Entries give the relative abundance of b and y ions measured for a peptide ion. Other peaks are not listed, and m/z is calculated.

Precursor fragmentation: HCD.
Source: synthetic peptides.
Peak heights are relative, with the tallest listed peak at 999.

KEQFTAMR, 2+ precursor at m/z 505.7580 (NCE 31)
175.119 145 y1
258.145 171 b2
306.159 28 y2
377.189 117 y6++
377.197 117 y3
386.203 26 b3
478.244 231 y4
625.313 456 y5
705.357 26 b6
753.371 907 y6
882.414 999 y7

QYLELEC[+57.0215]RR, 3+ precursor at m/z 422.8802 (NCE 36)
175.119 385 y1
246.129 999 y3++
310.650 80 y4++
367.192 547 y5++
431.714 627 y6++
488.256 722 y7++
491.251 60 y3
569.787 144 y8++
620.293 22 y4
733.377 14 y5

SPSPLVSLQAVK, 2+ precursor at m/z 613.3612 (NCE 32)
147.113 143 y1
185.092 918 b2
246.181 77 y2
272.124 377 b3
317.218 110 y3
369.177 44 b4
445.277 120 y4
477.803 822 y9++
482.261 74 b5
521.319 119 y10++
558.361 122 y5
569.845 88 y11++
581.329 70 b6
645.393 676 y6
668.361 15 b7
744.461 784 y7
781.445 8 b8
857.545 325 y8
909.504 22 b9
954.598 999 y9
980.541 25 b10
1041.630 474 y10
1138.683 10 y11

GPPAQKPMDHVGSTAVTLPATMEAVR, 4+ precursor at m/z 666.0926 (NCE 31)
155.081 99 b2
175.119 59 y1
252.134 59 b3
274.187 18 y2
303.157 7 y5++
323.171 27 b4
345.224 62 y3
353.681 15 y6++
437.726 723 y8++
451.230 79 b5
474.267 110 y4
492.242 7 b15+++
494.268 45 y9++
530.256 22 b10++
544.792 9 y10++
558.947 63 b17+++
579.325 46 b6
579.790 37 b11++
605.308 122 y5
608.301 21 b12++
651.817 40 b13++
676.378 8 b7
702.340 83 b14++
706.355 272 y6
737.859 356 b15++
777.392 204 y7
780.400 11 y22+++
787.393 280 b16++
807.418 17 b8
836.430 11 y24+++
837.917 309 b17++
874.445 999 y8
894.459 137 b18++
922.445 20 b9
987.529 27 y9
1059.504 15 b10
1088.577 27 y10
1158.572 14 b11

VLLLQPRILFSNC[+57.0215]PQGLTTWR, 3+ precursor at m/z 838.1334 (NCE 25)
175.119 96 y1
213.160 459 b2
326.244 300 b3
479.759 405 y8++
559.774 109 y9++
733.399 284 y6
777.945 321 b13++
958.510 834 y8
973.507 999 y16++
1037.536 369 y17++
1094.078 530 y18++
1150.620 659 y19++
1193.777 85 b10

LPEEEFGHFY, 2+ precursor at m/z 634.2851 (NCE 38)
182.081 479 y1
211.144 434 b2
329.150 838 y2
340.187 161 b3
400.174 271 y6++
466.208 999 y3
469.229 55 b4
470.214 125 b8++
523.230 519 y4
577.743 489 y9++
598.272 110 b5
670.298 494 y5
745.340 67 b6
799.341 439 y6
802.362 202 b7
928.384 684 y7
939.421 98 b8
1057.426 838 y8
1154.479 249 y9

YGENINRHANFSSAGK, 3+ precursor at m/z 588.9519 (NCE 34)
147.113 586 y1
204.134 510 y2
221.092 311 b2
275.171 158 y3
362.203 141 y4
449.235 142 y5
492.736 123 b8++
528.255 139 b9++
577.262 148 b5
585.276 173 b10++
594.797 309 y11++
596.304 80 y6
651.339 173 y12++
658.810 99 b11++
702.326 140 b12++
708.361 305 y13++
710.347 274 y7
745.842 110 b13++
772.882 215 y14++
781.361 227 b14++
781.384 227 y8
801.393 999 y15++
847.406 89 b7
918.443 79 y9
984.465 68 b8